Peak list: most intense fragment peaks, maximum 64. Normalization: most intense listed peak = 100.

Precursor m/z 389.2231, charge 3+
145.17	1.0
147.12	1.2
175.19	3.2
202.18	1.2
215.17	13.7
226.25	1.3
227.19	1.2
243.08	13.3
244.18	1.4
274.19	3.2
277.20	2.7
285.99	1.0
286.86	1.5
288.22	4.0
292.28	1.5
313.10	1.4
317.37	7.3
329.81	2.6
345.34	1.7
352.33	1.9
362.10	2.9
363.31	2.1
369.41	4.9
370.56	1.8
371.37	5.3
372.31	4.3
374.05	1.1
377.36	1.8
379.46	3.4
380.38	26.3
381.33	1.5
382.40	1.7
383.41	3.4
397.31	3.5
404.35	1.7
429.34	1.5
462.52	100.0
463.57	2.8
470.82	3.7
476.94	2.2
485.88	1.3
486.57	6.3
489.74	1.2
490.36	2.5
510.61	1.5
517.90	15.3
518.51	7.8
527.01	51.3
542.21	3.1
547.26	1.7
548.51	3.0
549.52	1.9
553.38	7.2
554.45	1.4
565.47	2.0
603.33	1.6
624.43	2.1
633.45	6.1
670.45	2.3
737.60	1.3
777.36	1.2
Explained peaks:
y9^2: 462.52
y10^2: 527.01
y3-NH3: 380.38
y10-H2O^2: 517.90
a2: 215.17
b2: 243.08
y5: 553.38
y7^2: 369.41
y3: 397.31
b5: 542.21
y5^2: 277.20
b7: 670.45
y6: 624.43
y3-NH3 iso1: 381.33
y5 iso1: 554.45
Hits:
1. IEGELAGVLHK, 99%
PTMs: none | Elemental formula: C52H88N14O16 | Calculated mass: 1164.6503 Da | Precursor mass error: -2.4 ppm | Residues the ladder does not order: G3-E4, L9-K11

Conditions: The study covers Bathymodiolus thermophilus and Bathymodiolus azoricus. Sample details: material: gill tissue. For digestion, trypsin was used. Expect fragment mass errors of up to 0.5 m/z.